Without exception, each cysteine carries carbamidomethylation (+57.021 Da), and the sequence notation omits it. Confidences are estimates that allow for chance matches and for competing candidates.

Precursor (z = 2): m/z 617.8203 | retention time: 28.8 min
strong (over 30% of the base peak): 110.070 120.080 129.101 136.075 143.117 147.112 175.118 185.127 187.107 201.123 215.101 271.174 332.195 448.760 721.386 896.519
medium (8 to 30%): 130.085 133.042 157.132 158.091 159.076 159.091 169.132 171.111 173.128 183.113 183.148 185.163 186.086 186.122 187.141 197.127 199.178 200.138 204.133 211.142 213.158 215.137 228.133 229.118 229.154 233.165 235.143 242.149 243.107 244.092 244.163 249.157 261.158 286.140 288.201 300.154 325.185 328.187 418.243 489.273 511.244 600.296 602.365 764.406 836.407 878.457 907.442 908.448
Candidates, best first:
- DVLADPIYNSK: 0.99
Precursor mass error: +1.6 ppm | Bond coverage: 6 of 10
Annotated peaks: 129.101 y(1)-H2O+, 130.085 y(1)-NH3+, 136.075 Imm-Y, 147.112 y(1)+, 187.107 a(2)+, 215.101 b(2)+, 300.154 internal-LAD, 328.187 b(3)+, 511.244 y(4)+, 721.386 y(6)+, 836.407 y(7)+, 907.442 y(8)+, 908.448 y(8)+ M+1

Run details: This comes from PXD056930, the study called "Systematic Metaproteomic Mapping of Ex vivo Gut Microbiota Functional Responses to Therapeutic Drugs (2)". Experimental condition: organism: human gut metagenome; material: feces (ex vivo cultured gut microbiota). The sample was digested using trypsin. Fragment spectra were generated by HCD and measured on Orbitrap Exploris 480.